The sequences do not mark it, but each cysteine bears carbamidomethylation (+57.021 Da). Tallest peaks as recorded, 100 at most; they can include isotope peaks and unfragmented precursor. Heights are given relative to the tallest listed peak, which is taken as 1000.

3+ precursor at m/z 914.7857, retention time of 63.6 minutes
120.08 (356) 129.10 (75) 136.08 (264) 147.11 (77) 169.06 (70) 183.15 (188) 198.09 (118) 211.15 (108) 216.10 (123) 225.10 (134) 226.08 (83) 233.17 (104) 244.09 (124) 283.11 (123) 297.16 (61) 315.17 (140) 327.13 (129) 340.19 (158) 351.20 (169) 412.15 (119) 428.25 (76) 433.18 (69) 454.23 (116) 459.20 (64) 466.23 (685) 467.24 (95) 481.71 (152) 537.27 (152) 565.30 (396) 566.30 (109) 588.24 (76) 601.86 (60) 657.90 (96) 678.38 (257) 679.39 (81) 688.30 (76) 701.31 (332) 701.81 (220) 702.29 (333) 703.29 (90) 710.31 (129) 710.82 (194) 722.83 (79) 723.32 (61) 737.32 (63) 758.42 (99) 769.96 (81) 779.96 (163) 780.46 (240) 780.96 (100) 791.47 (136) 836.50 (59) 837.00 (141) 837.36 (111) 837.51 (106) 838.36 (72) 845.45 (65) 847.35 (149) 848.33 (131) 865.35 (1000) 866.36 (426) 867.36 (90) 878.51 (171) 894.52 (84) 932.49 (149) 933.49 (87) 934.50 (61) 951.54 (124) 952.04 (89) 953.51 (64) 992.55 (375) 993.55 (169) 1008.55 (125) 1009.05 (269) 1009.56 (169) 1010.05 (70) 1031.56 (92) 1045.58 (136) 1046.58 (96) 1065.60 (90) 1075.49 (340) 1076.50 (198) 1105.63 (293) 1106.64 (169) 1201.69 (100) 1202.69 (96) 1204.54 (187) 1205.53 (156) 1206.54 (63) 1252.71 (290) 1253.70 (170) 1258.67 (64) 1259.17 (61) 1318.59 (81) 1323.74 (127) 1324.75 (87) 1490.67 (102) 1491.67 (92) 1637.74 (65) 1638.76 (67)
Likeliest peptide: HSSFENYPIENTAFINSLIVN(+0.98)GFK
Est. probability: 99%
Other contenders: -
PTMs: deamidation on N21; Elemental formula: C126H184N30O39; Explained intensity: 71%; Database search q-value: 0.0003; Observed mass: 2741.335 Da
Peak labels: immonium F (120.08), y1-H2O (129.10), immonium Y (136.08), y1 (147.11), int PI-CO (183.15), int NT-H2O (198.09), int PI (211.15), int NT (216.10), b2 (225.10), int EN-H2O (226.08), int EN (244.09), int INS-H2O (297.16), int INS (315.17), int PIE (340.19), y3 (351.20), int INSL (428.25), b7²⁺ (433.18), int PIEN (454.23), b4 (459.20), y4 (466.23), y4 iso1 (467.24), b8²⁺ (481.71), y5 (565.30), y5 iso1 (566.30), b5 (588.24), y6 (678.38), y6 iso1 (679.39), b12-H2O²⁺ (701.31), b12-H2O²⁺ iso1 (701.81), b6 (702.29), b6 iso1 (703.29), b12²⁺ (710.31), b12²⁺ iso1 (710.82), b13-NH3²⁺ (737.32), y7 (791.47), a7 (837.36), a7 iso1 (838.36), b7-H2O (847.35), b7-NH3 (848.33), b7 (865.35), b7 iso1 (866.36), b7 iso2 (867.36), y8 (878.51), y9 (992.55), y9 iso1 (993.55), b9 (1075.49), b9 iso1 (1076.50), y10 (1105.63), y10 iso1 (1106.64), b10 (1204.54), y11 (1252.71), y11 iso1 (1253.70), b11 (1318.59), y12 (1323.74), y12 iso1 (1324.75), b13 (1490.67), b13 iso1 (1491.67), b14 (1637.74), b14 iso1 (1638.76)

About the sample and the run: Proteolysis was carried out with trypsin. How were the spectra acquired? On Orbitrap Exploris 480, using HCD.